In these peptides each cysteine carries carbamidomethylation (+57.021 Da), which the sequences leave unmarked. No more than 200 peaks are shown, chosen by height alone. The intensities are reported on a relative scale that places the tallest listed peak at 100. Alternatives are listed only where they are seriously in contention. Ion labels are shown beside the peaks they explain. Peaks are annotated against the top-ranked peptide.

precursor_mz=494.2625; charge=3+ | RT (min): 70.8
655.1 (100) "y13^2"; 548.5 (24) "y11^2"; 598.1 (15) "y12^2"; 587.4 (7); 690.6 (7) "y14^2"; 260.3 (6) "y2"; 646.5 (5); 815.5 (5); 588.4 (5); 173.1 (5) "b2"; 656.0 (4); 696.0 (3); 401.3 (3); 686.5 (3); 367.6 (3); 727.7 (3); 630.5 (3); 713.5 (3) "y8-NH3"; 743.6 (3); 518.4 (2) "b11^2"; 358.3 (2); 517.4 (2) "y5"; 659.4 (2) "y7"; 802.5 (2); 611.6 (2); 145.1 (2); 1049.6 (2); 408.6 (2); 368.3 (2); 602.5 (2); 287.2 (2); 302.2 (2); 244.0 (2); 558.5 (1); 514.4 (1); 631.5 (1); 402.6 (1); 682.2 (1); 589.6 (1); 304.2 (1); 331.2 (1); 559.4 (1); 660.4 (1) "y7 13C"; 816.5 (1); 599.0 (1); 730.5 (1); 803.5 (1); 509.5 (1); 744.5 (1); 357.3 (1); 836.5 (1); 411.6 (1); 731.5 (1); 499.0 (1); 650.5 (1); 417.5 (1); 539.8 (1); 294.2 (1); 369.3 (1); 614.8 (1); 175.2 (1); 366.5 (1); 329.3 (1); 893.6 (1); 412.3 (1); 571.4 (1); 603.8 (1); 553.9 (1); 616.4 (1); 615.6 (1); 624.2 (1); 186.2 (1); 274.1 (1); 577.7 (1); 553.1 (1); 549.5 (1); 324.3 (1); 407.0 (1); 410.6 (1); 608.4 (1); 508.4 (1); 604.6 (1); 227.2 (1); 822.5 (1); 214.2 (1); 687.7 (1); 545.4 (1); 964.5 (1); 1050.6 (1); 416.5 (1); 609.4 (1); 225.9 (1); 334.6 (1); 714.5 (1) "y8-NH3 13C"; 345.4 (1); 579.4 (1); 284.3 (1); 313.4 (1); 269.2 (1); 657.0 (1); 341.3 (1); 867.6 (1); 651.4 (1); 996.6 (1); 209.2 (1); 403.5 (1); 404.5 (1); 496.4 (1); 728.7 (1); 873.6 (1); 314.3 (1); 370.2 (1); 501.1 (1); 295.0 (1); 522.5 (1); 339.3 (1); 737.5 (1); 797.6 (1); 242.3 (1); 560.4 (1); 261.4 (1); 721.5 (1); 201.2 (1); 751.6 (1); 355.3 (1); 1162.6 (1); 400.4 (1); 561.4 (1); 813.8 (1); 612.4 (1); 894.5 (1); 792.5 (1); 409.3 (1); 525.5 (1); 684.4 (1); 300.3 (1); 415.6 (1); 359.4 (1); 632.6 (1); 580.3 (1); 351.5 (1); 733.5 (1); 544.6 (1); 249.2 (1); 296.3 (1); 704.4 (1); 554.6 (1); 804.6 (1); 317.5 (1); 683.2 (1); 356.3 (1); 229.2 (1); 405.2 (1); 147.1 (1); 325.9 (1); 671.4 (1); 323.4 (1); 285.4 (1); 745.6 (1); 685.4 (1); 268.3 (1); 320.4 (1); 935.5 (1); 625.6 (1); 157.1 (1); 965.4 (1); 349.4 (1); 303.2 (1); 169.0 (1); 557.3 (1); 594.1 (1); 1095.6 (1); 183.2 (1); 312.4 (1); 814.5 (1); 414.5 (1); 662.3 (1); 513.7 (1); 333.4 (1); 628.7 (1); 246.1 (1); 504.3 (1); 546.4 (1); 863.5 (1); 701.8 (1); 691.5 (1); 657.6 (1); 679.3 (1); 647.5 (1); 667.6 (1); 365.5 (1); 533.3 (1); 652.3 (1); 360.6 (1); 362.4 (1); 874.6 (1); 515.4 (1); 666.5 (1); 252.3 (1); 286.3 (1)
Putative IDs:
1) TANVVEHAAAAADLK	secure, 99%
Modifications: none | Calculated monoisotopic mass: 1479.7682 Da | Precursor mass error: -1.7 ppm | Matched intensity: 52% | Protein: Electron transfer flavoprotein subunit alpha (B9G79_00055, A0A1Z3N3L6) | Position in protein: 168-182 | Organism: Bdellovibrio bacteriovorus

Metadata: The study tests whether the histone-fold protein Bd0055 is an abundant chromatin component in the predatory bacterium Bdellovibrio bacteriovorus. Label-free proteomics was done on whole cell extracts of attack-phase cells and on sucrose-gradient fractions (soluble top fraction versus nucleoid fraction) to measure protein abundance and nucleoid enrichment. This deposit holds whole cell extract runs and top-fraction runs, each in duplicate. Experimental condition: organism: Bdellovibrio bacteriovorus; material: cells; extract: sucrose gradient top fraction (soluble cytosolic proteins); method: LTQ Orbitrap Velos, CID, 120 min stepped gradient. Enzyme used for proteolysis: trypsin. Ions fragmented via CID. Expect fragment mass errors of up to 0.5 m/z.